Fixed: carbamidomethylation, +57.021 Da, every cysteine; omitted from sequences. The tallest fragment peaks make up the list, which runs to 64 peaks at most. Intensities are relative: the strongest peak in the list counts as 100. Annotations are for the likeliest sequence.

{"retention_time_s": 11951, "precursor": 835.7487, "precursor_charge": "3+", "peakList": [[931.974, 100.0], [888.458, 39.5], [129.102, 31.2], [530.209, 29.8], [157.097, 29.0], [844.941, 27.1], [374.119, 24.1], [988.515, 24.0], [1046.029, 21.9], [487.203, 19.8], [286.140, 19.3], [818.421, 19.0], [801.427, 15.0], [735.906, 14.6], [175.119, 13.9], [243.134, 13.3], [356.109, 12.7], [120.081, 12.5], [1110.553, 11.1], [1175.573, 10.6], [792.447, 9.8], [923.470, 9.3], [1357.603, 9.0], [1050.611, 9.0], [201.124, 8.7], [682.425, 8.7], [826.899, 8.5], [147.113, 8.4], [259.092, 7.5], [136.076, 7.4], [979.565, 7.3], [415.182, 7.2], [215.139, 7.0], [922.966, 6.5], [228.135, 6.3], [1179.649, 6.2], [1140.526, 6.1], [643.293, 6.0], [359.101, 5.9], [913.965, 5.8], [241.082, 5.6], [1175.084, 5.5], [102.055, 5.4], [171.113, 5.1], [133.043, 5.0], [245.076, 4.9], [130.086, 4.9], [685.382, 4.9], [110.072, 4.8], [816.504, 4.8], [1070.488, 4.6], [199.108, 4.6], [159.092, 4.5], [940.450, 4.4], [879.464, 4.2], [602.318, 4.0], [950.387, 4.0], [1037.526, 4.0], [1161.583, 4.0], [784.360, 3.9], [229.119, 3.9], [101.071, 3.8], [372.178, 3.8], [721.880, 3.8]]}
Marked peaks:
- 931.97: y18++
- 888.46: y17++
- 129.10: a1
- 530.21: b4
- 157.10: b1
- 844.94: y16++
- 374.12: internal EED
- 988.52: y19++
- 1046.03: y20++
- 487.20: internal EEDI
- 286.14: b2
- 801.43: y15++
- 735.91: y14++
- 175.12: y1
- 356.11: internal EED-H2O
- 1110.55: y21++
- 923.47: y18-H2O++ M+1
- 1050.61: y10-NH3
- 201.12: internal IS
- 682.43: y6
- 259.09: internal EE
- 979.57: y9-NH3
- 415.18: b3
- 215.14: internal TL
- 922.97: y18-H2O++
- 643.29: b5
- 241.08: internal EE-H2O
- 102.06: imm E
- 245.08: internal ED
- 685.38: y13++
- 1037.53: y20-NH3++
- 229.12: internal DI
ID: [Carbamyl]-LEEDISSSMTNSTAASRPPVTLR, 0.99
Mods: carbamylation on the N-terminus | Chemical formula: C102H173N31O40S | Calculated monoisotopic mass: 2504.2177 Da | Error: +2.6 ppm | Organism: Homo sapiens | Stretches of unproven order: N11-R17, P18-L22

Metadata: Species: Homo sapiens. Experimental condition: material: cell line; strain: KURAMOCHI. Proteolysis: trypsin. These are HCD spectra.